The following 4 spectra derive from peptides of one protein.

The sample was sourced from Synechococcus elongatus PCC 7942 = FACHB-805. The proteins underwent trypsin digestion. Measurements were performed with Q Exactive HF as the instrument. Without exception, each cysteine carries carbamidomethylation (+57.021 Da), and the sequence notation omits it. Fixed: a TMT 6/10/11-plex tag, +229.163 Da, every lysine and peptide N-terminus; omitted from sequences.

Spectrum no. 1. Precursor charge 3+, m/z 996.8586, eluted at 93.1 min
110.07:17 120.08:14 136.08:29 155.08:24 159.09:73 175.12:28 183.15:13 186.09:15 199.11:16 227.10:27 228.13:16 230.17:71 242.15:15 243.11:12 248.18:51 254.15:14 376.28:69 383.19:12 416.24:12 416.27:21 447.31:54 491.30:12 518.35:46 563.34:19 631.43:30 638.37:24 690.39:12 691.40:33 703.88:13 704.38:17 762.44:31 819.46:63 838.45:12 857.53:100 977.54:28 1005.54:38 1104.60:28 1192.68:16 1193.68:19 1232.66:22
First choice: SVFQAGWVQLQDDWNQPELAAK [almost certain, 99%]
Labelled peaks: imm. F 120.08, imm. W 159.09, internal-PE-CO 199.11, internal-PE 227.10, internal-VQ 228.13, cleaved tag 230.17, internal-QL 242.15, internal-NQ 243.11, y1 376.28, b2 416.27, y2 447.31, y3 518.35, b3 563.34, y4 631.43, b4 691.40, b5 762.44, b6 819.46, y6 857.53, a7 977.54, b7 1005.54, b8 1104.60, b9 1232.66

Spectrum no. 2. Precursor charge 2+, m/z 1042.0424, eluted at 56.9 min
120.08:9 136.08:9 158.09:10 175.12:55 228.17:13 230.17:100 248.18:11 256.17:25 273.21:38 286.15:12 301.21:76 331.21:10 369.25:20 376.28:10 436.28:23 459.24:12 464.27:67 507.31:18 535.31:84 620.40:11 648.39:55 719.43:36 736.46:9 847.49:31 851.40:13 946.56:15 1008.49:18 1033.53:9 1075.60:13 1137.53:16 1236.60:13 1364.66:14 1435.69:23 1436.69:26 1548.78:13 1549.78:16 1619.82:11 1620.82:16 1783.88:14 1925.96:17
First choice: AYALAQVEQQSQSFQR [almost certain, 99%]
Labelled peaks: imm. F 120.08, imm. Y 136.08, y1-NH3 158.09, y1 175.12, cleaved tag 230.17, internal-ALA 256.17, a1 273.21, y2-NH3 286.15, b1 301.21, a2 436.28, b2 464.27, a3 507.31, b3 535.31, a4 620.40, b4 648.39, b5 719.43, b6 847.49, b7 946.56, y8 1008.49, precursor-NH3++ 1033.53, b8 1075.60, y9 1137.53, y10 1236.60, y11 1364.66, y12 1435.69, y12 isotope 1436.69, y13 1548.78, y13 isotope 1549.78, y14 1619.82, y14 isotope 1620.82

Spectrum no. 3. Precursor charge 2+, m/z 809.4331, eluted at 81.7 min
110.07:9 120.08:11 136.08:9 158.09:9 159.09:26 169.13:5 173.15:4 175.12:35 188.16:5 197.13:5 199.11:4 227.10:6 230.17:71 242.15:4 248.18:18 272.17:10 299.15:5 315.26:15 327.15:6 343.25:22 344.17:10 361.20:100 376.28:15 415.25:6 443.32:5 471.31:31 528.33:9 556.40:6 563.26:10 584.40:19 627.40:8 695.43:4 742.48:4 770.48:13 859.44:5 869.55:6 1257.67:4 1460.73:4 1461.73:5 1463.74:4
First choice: LQLWVADSDWR [almost certain, 99%]
Labelled peaks: y1-NH3 158.09, imm. W 159.09, y1 175.12, cleaved tag 230.17, internal-QL 242.15, a1 315.26, b1 343.25, y2-NH3 344.17, y2 361.20, a2 443.32, b2 471.31, a3 556.40, y4 563.26, b3 584.40, a4 742.48, b4 770.48, b5 869.55, b9 1257.67

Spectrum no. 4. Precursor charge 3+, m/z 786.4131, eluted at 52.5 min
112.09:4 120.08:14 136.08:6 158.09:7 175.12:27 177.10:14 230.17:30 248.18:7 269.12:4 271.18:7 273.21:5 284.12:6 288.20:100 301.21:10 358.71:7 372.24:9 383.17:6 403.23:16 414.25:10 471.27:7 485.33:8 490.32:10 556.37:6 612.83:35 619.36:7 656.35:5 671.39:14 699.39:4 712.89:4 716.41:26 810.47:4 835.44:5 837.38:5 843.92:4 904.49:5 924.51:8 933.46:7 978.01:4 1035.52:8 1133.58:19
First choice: AALADRNPADSLSGTAVDDLR [almost certain, 99%]
Labelled peaks: imm. R-NH3 112.09, y1-NH3 158.09, y1 175.12, cleaved tag 230.17, y2-NH3 271.18, a1 273.21, internal-PAD 284.12, y2 288.20, b1 301.21, b2 372.24, y3 403.23, b6++ 414.25, b7++ 471.27, b3 485.33, b4 556.37, b10++ 612.83, b11++ 656.35, b5 671.39, b12++ 712.89, b6-NH3 810.47, b15++ 835.44, y16++ 843.92, b7-NH3 924.51, y9 933.46, b18++ 978.01, b19++ 1035.52, y11 1133.58

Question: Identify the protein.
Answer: Isoleucine--tRNA ligase (ileS, Q5N1G1, Synechococcus sp.).

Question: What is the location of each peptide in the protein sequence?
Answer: AYALAQVEQQSQSFQR (131-146), SVFQAGWVQLQDDWNQPELAAK (798-819), LQLWVADSDWR (851-861), AALADRNPADSLSGTAVDDLR (862-882).

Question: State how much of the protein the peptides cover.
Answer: 70 of 954 residues; coverage 7%.